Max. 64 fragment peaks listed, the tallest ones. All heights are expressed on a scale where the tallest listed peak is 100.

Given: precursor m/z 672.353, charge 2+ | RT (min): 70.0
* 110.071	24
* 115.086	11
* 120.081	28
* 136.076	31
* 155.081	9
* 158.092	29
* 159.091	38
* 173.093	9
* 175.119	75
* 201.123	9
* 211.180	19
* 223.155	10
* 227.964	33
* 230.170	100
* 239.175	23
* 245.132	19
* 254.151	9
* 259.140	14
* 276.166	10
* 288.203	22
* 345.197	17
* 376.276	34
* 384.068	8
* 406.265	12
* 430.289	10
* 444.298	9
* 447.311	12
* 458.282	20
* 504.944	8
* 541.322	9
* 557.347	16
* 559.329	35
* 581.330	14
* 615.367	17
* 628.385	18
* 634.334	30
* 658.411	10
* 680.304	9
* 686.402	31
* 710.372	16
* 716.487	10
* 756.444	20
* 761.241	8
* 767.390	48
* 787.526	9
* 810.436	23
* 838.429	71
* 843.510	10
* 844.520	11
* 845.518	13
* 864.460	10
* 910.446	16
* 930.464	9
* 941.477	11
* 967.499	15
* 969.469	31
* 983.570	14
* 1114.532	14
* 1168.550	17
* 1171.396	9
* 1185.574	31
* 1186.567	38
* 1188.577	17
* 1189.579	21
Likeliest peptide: [TMT6plex]-GFFEGAMVTR
Estimated probability: 99%
Could also be: n/a
Modified residues: a TMT 6/10/11-plex tag on the N-terminus | Formula: C58[13C]4H95N14[15N]O16S | Calculated mass: 1342.6906 Da | Matched intensity: 39% | Cleavages seen: 8 of 9 | Protein match: Coatomer subunit alpha (alphaCOP, O77285) | Observed mass: 1342.691 Da
Fragment annotation:
  120.081 imm(F)
  158.092 y1-NH3
  175.119 y1
  230.170 tag ion
  259.140 y2-NH3
  276.166 y2
  406.265 a2
  581.330 b3
  634.334 y6
  710.372 b4
  767.390 b5
  810.436 a6
  838.429 b6
  910.446 y8
  941.477 a7
  969.469 b7

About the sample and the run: The sample was obtained from Drosophila melanogaster. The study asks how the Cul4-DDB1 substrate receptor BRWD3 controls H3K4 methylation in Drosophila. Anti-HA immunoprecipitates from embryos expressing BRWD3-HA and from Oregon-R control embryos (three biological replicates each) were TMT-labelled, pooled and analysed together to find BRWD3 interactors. Peptides were produced with trypsin as the protease. The mass spectrometer used was Orbitrap Fusion, with HCD as the fragmentation method.